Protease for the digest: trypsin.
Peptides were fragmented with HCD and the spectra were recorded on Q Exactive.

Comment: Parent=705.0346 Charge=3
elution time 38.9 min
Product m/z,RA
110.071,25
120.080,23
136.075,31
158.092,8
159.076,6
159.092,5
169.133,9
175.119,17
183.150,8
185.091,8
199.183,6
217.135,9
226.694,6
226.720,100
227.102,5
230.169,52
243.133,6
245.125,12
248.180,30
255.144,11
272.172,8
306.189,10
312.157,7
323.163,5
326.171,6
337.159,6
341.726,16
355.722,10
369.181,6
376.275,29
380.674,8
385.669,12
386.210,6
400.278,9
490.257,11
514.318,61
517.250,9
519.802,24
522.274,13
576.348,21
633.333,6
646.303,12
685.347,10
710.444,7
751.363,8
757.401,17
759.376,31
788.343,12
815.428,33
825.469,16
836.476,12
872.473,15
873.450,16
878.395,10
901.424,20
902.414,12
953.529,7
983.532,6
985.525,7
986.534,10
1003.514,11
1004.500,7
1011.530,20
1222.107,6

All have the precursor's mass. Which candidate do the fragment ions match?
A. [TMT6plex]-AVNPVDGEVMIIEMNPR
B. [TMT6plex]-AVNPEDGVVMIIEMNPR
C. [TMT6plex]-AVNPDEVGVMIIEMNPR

The peptide is [TMT6plex]-AVNPVDGEVMIIEMNPR (A). b and y ions that find a matching peak: 13 for A, 11 for B and 11 for C.

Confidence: secure, 99%
Annotation: 175.119 y1; 272.172 y2; 386.210 y3; 517.250 y4; 646.303 y5; 759.376 y6; 872.473 y7; 1003.514 y8; 400.278 b2; 514.318 b3; 710.444 b5; 825.469 b6; 1011.530 b8; 158.092 y1-NH3; 255.144 y2-NH3; 369.181 y3-NH3; 185.091 y3-NH3^2; 985.525 y8-H2O; 983.532 a8; 312.157 internal-PVD; 230.169 intact tag